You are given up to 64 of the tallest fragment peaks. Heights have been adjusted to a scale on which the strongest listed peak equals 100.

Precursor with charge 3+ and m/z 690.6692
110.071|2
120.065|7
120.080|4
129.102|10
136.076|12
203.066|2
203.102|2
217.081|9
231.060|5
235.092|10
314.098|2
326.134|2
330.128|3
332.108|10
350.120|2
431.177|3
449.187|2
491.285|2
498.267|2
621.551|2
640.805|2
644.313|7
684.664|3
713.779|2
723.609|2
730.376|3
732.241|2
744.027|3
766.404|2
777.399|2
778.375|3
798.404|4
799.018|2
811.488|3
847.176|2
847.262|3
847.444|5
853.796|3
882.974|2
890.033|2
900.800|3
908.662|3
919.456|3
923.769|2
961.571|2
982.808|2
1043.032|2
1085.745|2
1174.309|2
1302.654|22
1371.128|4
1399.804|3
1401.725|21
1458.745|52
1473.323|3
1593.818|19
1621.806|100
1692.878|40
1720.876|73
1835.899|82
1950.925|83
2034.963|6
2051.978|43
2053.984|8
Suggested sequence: RPGFGEPRYLEVGYVDDT
How sure: 0.99
PTMs: none
Calculated monoisotopic mass: 2068.9854 Da
Explained intensity: 78%
Backbone bonds with an ion: 8 of 17
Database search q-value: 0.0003
Observed mass: 2068.986 Da
Residues whose order the peaks leave open: R1-E6, P7-E11
Interpreted peaks:
110.071|2 [?]
120.065|7 [y1]
120.080|4 [F immonium]
129.102|10 [?]
136.076|12 [Y immonium]
203.066|2 [DD-CO internal]
203.102|2 [?]
217.081|9 [y2-H2O]
231.060|5 [DD internal]
235.092|10 [y2]
314.098|2 [?]
326.134|2 [?]
330.128|3 [VDD internal]
332.108|10 [y3-H2O]
350.120|2 [y3]
431.177|3 [y4-H2O]
449.187|2 [y4]
491.285|2 [?]
498.267|2 [?]
621.551|2 [?]
640.805|2 [?]
644.313|7 [b6]
684.664|3 [parent-H2O(3+)]
713.779|2 [?]
723.609|2 [?]
730.376|3 [?]
732.241|2 [?]
744.027|3 [?]
766.404|2 [?]
777.399|2 [?]
778.375|3 [?]
798.404|4 [?]
799.018|2 [?]
811.488|3 [?]
847.176|2 [?]
847.262|3 [?]
847.444|5 [?]
853.796|3 [?]
882.974|2 [?]
890.033|2 [?]
900.800|3 [?]
908.662|3 [?]
919.456|3 [?]
923.769|2 [?]
961.571|2 [?]
982.808|2 [?]
1043.032|2 [?]
1085.745|2 [?]
1174.309|2 [?]
1302.654|22 [b11]
1371.128|4 [?]
1399.804|3 [?]
1401.725|21 [b12]
1458.745|52 [b13]
1473.323|3 [?]
1593.818|19 [a14]
1621.806|100 [b14]
1692.878|40 [a15]
1720.876|73 [b15]
1835.899|82 [b16]
1950.925|83 [b17]
2034.963|6 [?]
2051.978|43 [?]
2053.984|8 [?]

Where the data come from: Species of origin: Bos taurus. These are peptides measured without any protease digest.